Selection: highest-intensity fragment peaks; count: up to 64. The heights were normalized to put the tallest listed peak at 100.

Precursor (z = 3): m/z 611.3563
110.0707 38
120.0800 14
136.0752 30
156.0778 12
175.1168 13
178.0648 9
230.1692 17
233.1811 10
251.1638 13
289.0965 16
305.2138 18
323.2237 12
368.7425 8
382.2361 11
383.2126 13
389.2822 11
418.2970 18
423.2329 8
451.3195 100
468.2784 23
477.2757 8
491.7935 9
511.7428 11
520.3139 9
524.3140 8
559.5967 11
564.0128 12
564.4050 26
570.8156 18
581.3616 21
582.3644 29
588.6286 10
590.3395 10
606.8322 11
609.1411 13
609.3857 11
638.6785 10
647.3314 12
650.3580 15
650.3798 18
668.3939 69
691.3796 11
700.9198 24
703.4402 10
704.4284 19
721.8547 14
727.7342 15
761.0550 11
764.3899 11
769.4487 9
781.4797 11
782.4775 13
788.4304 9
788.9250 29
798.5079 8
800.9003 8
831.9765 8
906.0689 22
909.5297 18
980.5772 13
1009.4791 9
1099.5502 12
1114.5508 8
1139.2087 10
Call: (tmtpro)-YLSIQAC(cam)QIK(tmtpro) 99%
Chemical formula: C70[13C]14H140N16[15N]4O22S
Monoisotopic mass: 1831.0523 Da
Mass error: -2.8 ppm
Matched intensity: 33%
Backbone bonds with an ion: 8 of 9
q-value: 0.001
Taxon: Homo sapiens
Measured neutral mass: 1831.047 Da
Residues the ladder does not order: C7-Q8
Assignments: 451.3195 = y1, 668.3939 = b3, 136.0752 = immonium Y, 564.4050 = y2, 468.2784 = b1, 581.3616 = b2, 909.5297 = b5, 305.2138 = cleaved tag, 650.3798 = b3-H2O, 980.5772 = b6, 781.4797 = b4

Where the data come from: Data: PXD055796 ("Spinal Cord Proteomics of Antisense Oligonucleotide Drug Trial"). The analysed material came from Homo sapiens. Proteins were cut into peptides with trypsin. Spectra from Orbitrap Astral, fragmentation method HCD.